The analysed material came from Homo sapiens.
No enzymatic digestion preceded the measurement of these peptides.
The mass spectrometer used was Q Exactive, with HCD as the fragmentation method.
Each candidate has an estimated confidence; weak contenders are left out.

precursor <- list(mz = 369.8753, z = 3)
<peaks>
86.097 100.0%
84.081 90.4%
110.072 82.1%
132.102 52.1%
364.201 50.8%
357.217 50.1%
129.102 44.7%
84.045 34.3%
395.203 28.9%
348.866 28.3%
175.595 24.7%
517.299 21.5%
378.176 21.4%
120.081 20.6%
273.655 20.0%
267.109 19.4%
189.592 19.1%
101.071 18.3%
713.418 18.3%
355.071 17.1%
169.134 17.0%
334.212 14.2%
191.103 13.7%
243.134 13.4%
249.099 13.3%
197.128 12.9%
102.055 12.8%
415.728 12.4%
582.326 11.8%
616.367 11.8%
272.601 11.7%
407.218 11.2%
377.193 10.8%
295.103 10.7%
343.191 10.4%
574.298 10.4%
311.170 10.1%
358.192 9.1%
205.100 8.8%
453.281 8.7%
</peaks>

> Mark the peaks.
y1+ (132.102); y4+ (517.299); y5+ (616.367); y6+ (713.418); y6++ (357.217); b3+ (395.203); y2-H2O+ (243.134); b3-H2O+ (377.193); b3-NH3+ (378.176); b3-NH3++ (189.592); b5-NH3+ (574.298); b7-NH3++ (415.728); precursor-NH3+++ (364.201); internal PV-CO (169.134); internal PV (197.128); internal EH-H2O (249.099); internal EH (267.109); internal PVKQ (453.281); internal PVKQE (582.326); Imm-E-H2O (84.045); Imm-K-NH3 (84.081); Imm-L/I (86.097); Imm-Q (101.071); Imm-E (102.055); Imm-H (110.072)

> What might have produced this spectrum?
KEHPVKQEL - 99%